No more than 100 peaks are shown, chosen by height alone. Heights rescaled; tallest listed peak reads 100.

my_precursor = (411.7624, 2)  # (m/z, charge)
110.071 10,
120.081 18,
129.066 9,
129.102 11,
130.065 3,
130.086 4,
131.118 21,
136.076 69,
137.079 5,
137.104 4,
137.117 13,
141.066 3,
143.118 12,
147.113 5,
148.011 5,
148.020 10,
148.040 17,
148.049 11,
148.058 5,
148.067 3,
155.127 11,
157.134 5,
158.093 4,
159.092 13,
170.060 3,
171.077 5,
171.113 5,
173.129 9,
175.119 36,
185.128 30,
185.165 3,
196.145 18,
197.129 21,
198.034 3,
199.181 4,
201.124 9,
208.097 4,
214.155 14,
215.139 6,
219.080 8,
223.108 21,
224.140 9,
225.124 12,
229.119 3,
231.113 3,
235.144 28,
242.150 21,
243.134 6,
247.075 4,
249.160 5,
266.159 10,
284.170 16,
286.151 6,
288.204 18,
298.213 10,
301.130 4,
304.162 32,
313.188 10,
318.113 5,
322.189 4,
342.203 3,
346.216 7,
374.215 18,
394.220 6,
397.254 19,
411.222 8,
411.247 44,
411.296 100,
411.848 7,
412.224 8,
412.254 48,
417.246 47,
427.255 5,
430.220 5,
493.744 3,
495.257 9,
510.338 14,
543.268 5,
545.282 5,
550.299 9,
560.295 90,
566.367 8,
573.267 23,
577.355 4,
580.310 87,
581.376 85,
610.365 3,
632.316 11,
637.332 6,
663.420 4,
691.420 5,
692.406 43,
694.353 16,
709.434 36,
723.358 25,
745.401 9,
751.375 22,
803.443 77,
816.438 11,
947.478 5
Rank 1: LQALLEK[Label:13C(6)15N(2)] (prob. 0.80); or IQAILEK[Label:13C(6)15N(2)] (prob. 0.20)
Leucine and isoleucine cannot be told apart here.
Peak annotations for the first candidate: y1-H2O = 137.117, y1 = 155.127, a2 = 214.155, b2-H2O = 224.140, b2-NH3 = 225.124, b2 = 242.150, y2-H2O = 266.159, y2 = 284.170, int ALL = 298.213, b3 = 313.188, y6-H2O++ = 346.216, y3 = 397.254, int ALLE = 427.255, y4 = 510.338, y5 = 581.376, y6-H2O = 691.420, y6-NH3 = 692.406, y6 = 709.434

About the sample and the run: The sample was taken from Homo sapiens. The study identifies proteins that interact with PD-1 in Jurkat T cells expressing Twin-Strep-tagged PD-1 after contact with SILAC heavy-labelled Raji B cells, expressing or lacking PD-L1, that present the superantigen SEE. Cells were analysed before stimulation and after 2 min of stimulation, in three independent replicates. Experimental condition: strain: Jurkat T cells with heavy-labelled Raji B cells; material: PD-1-OST affinity-purified complexes from cell lysate; extract: Strep-Tactin affinity purification. Proteins were proteolysed with trypsin. Instrument of acquisition: Orbitrap Fusion Lumos. These are deconvoluted peaks, so an ion of higher charge, the precursor included, can appear at its 1+ m/z.